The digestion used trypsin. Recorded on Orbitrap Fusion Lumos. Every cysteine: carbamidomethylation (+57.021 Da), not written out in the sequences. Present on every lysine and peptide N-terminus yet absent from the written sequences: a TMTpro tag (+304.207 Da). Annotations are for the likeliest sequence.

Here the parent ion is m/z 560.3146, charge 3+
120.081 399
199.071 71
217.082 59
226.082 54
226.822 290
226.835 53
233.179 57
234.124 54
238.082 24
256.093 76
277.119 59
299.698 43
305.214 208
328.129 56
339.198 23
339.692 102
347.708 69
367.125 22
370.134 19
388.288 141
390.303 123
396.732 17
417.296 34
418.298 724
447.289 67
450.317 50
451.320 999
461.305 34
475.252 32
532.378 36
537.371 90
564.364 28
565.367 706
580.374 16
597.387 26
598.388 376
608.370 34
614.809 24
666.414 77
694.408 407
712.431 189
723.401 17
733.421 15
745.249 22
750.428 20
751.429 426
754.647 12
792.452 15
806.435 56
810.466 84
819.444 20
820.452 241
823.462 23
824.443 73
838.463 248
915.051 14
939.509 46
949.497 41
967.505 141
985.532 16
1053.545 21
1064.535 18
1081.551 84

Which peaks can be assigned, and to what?
| m/z | ion |
|---|---|
| 451.320 | y1 +K |
| 598.388 | y2 +F |
| 299.698 | y2^2 |
| 712.431 | y3 +N |
| 985.532 | y6 +GSE |
| 418.298 | b1 +L |
| 565.367 | b2 +F |
| 694.408 | b3 +E |
| 751.429 | b4 +G |
| 838.463 | b5 +S |
| 967.505 | b6 +E |
| 1081.551 | b7 +N |
| 580.374 | y2-H2O |
| 823.462 | y4-H2O |
| 824.443 | y4-NH3 |
| 733.421 | b4-H2O |
| 820.452 | b5-H2O |
| 949.497 | b6-H2O |
| 390.303 | a1 |
| 537.371 | a2 |
| 666.414 | a3 |
| 810.466 | a5 |
| 939.509 | a6 |
| 199.071 | internal SE-H2O |
| 217.082 | internal SE |
| 277.119 | internal FE |
| 120.081 | Imm-F |
| 305.214 | tag ion |

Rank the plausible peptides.
LFEGSENFK
Estimated confidence: 0.99

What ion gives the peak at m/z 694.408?
m/z 694.408 represents b3, namely the first 3 residues (LFE), charge 1+.

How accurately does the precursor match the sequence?
We calculate m/z 560.3147, so the error is -0.2 ppm.

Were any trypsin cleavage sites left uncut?
No missed sites.